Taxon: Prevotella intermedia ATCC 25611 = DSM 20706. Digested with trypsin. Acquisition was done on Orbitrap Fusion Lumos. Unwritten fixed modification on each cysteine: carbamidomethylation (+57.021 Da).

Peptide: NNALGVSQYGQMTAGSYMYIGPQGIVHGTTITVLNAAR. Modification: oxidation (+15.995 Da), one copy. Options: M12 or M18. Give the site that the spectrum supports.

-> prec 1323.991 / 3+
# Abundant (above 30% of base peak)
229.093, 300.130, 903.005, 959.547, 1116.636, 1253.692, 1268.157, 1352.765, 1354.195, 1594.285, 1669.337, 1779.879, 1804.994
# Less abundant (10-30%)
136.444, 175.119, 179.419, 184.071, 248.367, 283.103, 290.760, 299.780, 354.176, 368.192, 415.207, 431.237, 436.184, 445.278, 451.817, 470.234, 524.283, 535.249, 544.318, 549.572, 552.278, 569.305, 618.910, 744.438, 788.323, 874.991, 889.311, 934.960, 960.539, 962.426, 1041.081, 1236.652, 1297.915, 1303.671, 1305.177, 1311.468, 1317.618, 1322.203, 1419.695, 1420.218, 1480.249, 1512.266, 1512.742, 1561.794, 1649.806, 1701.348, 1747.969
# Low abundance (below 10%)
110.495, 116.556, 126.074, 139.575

The evidence from y24^2 at 1268.157, y25^2 at 1303.671 and y26^2 at 1354.195 fits M18 and not M12. Position of the modification: M18. Written out: NNALGVSQYGQMTAGSYM[Oxidation]YIGPQGIVHGTTITVLNAAR.

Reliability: secure
What each peak is: 175.12 [y1] | 431.24 [y4] | 544.32 [y5] | 744.44 [y7] | 1116.64 [y11] | 1253.69 [y12] | 1352.77 [y13] | 1747.97 [y17] | 1804.99 [y18] | 903.01 [y18^2] | 959.55 [y19^2] | 1041.08 [y20^2] | 1268.16 [y24^2] | 1303.67 [y25^2] | 1354.20 [y26^2] | 1419.70 [y27^2] | 1512.27 [y29^2] | 1701.35 [y32^2] | 229.09 [b2] | 300.13 [b3] | 470.23 [b5] | 569.31 [b6] | 1236.65 [y12-NH3] | 1322.20 [y26-CH4SO^2] | 1480.25 [y29-CH4SO^2] | 1669.34 [y32-CH4SO^2] | 283.10 [b3-NH3] | 552.28 [b6-NH3] | 436.18 [internal-SQYG]